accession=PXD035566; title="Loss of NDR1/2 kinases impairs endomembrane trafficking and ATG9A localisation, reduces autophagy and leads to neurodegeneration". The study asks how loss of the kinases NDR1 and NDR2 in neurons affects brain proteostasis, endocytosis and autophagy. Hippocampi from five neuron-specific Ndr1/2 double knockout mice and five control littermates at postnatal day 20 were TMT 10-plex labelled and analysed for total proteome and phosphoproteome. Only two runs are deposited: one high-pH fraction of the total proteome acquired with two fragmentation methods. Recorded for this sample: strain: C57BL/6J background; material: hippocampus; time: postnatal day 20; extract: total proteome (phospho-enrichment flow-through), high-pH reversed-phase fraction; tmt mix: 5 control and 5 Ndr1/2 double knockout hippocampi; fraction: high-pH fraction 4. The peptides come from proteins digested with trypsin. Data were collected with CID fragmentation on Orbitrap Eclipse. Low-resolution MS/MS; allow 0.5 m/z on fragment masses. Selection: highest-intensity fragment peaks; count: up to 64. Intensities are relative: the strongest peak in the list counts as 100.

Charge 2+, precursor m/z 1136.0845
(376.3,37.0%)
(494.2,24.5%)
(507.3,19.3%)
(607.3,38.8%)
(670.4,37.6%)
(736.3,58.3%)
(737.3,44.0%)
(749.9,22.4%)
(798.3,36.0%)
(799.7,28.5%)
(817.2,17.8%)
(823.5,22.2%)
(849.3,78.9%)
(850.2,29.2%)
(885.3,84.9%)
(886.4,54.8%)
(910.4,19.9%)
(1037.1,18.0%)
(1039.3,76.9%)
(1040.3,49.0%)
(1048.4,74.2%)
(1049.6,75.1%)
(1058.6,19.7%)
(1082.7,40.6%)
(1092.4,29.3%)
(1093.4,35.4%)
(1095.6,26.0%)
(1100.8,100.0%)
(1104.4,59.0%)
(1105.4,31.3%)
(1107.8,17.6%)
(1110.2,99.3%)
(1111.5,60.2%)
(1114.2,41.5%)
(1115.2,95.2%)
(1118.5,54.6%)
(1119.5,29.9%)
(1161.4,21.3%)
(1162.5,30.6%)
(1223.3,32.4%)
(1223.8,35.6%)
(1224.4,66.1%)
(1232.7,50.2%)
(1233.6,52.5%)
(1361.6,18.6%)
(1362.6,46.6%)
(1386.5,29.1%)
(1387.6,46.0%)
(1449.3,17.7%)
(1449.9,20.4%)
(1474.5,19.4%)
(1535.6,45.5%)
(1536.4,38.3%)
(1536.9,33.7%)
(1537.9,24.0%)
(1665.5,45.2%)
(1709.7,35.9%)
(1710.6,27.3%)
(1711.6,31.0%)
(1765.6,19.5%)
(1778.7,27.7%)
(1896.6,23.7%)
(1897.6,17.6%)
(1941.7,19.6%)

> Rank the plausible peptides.
(+229.16)-TYLESSEALYSQYMK(+229.16)
Estimated probability: 99%

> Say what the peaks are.
| m/z | ion |
|---|---|
| 376.3 | y1 |
| 507.3 | y2 |
| 670.4 | y3 |
| 798.3 | y4 |
| 885.3 | y5 |
| 1048.4 | y6 |
| 1161.4 | y7 |
| 1232.7 | y8 |
| 1361.6 | y9 |
| 1535.6 | y11 |
| 494.2 | b2 |
| 607.3 | b3 |
| 736.3 | b4 |
| 823.5 | b5 |
| 910.4 | b6 |
| 1039.3 | b7 |
| 1110.2 | b8 |
| 1386.5 | b10 |
| 1092.4 | b8-H2O |
| 886.4 | y5 M+1 |
| 1040.3 | b7 M+1 |

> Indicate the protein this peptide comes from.
KIF-binding protein (Kifbp, Q6ZPU9), residues 156 to 170.